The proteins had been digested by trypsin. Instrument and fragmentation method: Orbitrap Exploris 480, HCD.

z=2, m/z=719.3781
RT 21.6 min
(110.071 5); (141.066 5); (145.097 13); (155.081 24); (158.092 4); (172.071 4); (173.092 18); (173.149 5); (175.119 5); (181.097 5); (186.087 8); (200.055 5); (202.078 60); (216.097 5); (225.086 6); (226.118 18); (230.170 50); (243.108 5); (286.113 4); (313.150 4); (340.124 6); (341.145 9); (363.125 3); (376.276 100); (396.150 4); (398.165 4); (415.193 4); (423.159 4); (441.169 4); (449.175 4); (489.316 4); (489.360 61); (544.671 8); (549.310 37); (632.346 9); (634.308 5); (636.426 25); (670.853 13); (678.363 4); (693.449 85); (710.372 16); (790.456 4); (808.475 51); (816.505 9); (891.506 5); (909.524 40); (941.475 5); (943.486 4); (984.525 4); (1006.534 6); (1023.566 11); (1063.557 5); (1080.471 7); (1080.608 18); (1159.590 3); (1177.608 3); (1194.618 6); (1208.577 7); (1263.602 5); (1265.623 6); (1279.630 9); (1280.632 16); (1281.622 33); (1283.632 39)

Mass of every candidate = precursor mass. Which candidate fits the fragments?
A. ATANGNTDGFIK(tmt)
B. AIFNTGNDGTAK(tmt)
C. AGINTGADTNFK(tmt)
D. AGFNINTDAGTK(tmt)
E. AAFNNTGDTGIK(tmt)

A
Matched b and y ions stand at 9 for A, 1 for B, 1 for C, 1 for D and 2 for E.

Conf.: almost certain, 99%
Explained peaks: 376.28 [y1], 693.45 [y4], 489.36 [y2], 808.48 [y5], 230.17 [intact tag], 909.52 [y6], 636.43 [y3], 155.08 [b2-H2O], 173.09 [b2], 226.12 [b3-H2O], 710.37 [prec-H2O++], 145.10 [a2], 1023.57 [y7], 341.15 [b4-NH3], 186.09 [AN internal], 1006.53 [y7-NH3], 1063.56 [y8-NH3], 891.51 [y6-H2O], 243.11 [ANG internal], 216.10 [NT internal], 415.19 [b5], 172.07 [NG internal], 286.11 [NGN internal], 398.17 [b5-NH3], 158.09 [AN-CO internal], 1177.61 [y9-NH3]